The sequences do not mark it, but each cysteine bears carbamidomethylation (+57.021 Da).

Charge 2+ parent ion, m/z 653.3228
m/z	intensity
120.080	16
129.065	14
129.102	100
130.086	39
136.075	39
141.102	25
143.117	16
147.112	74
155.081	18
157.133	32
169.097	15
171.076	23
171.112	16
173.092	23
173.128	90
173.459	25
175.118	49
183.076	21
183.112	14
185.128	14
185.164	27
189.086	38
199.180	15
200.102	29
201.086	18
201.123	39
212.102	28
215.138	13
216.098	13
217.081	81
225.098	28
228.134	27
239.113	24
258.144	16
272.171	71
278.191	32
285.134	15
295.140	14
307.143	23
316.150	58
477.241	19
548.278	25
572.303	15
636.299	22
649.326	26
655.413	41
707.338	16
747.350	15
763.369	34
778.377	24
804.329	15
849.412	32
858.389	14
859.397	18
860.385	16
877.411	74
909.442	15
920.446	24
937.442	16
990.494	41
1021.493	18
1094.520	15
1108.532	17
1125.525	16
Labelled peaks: 175.118 y1, 189.086 a2, 217.081 b2, 316.150 b3, 477.241 y4, 548.278 y5, 649.326 y6, 763.369 y7, 859.397 y8-H2O, 860.385 y8-NH3, 877.411 y8, 990.494 y9
Likeliest peptide: TDVLNNTASTNR
Confidence: almost certain, 99%
Runners-up: n/a
PTMs: none | Residues the ladder does not order: T1-D2, S9-N11

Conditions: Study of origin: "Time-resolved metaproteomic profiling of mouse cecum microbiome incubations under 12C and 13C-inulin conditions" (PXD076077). The proteins underwent trypsin digestion. Peptides were fragmented with HCD and the spectra were recorded on Orbitrap Fusion.